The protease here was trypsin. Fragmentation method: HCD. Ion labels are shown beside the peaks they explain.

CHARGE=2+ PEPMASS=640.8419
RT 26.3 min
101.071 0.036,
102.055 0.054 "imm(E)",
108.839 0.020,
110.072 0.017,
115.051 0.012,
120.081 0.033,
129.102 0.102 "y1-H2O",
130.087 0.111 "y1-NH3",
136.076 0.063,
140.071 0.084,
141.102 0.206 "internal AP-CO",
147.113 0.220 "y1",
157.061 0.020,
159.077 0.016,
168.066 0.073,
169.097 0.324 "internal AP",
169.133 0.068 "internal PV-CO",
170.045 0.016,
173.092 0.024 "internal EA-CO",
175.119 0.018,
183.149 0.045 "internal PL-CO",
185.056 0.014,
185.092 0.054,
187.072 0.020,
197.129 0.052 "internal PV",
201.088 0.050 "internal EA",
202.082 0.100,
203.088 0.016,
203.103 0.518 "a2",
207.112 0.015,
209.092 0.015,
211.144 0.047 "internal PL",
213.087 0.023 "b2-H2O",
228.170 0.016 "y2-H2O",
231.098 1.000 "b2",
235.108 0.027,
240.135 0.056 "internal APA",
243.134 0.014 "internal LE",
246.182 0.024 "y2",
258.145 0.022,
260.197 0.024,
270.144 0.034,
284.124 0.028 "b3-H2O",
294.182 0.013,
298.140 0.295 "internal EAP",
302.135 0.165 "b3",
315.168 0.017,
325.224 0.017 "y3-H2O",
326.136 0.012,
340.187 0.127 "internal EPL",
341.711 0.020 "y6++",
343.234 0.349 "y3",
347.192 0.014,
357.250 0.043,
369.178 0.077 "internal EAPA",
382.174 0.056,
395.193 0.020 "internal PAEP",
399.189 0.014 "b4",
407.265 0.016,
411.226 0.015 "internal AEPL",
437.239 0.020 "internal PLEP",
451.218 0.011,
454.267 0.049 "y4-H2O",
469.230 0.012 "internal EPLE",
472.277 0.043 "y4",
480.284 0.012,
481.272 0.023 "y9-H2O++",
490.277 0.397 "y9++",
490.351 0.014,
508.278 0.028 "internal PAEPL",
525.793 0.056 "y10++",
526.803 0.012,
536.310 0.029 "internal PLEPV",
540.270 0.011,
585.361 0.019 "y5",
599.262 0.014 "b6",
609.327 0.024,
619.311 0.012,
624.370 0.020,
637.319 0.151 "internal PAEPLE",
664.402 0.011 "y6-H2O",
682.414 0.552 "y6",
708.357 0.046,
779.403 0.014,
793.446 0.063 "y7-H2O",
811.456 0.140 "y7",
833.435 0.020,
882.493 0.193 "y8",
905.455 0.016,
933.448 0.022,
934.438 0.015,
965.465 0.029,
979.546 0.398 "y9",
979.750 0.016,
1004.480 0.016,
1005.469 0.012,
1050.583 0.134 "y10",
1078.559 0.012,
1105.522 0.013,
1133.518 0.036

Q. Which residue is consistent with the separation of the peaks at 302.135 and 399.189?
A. The difference is 97.054, which corresponds to proline (P), residue mass 97.053.

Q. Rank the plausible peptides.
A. TEAPAEPLEPVK
Estimated confidence: 99%
Other contenders: nothing close

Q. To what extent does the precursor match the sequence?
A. Referenced to the computed m/z of 640.8403, the error is +2.5 ppm.